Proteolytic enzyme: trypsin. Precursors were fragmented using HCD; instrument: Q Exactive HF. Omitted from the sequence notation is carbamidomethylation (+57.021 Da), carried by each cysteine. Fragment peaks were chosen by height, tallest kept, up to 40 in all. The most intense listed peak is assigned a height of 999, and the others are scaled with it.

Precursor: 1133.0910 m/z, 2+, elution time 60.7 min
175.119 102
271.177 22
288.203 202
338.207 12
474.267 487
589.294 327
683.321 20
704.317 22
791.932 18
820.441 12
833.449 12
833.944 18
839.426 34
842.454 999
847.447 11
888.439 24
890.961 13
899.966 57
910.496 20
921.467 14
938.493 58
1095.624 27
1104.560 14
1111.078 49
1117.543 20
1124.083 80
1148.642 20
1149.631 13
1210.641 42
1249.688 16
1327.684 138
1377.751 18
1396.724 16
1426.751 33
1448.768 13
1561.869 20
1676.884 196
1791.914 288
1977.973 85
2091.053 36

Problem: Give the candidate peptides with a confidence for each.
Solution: (pyro)-QLLEDTRVPLTQALDDGEIR (0.99)

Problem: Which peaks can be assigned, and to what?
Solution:
y1 175.119
y2-NH3 271.177
y2 288.203
b3 338.207
y4 474.267
y5 589.294
b6 683.321
y6 704.317
y14(2+) 791.932
y15-H2O(2+) 833.449
y15-NH3(2+) 833.944
b7 839.426
y15(2+) 842.454
y8 888.439
y16-H2O(2+) 890.961
y16(2+) 899.966
a8 910.496
b8-NH3 921.467
b8 938.493
y10 1117.543
prec-H2O(2+) 1124.083
b10 1148.642
b11 1249.688
y12 1327.684
y13 1426.751
b13 1448.768
b14 1561.869
b15 1676.884
b16 1791.914
b18 1977.973
b19 2091.053

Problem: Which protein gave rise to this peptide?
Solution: Chaperone protein dnaK1 (dnaK1, Q55154), residues 305 to 324.

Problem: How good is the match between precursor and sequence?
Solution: With a calculated m/z of 1133.0897, the error comes to +1.2 ppm.

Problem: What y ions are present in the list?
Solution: y1, y2, y4, y5, y6, y8, y10, y12, y13, y14, y15 and y16.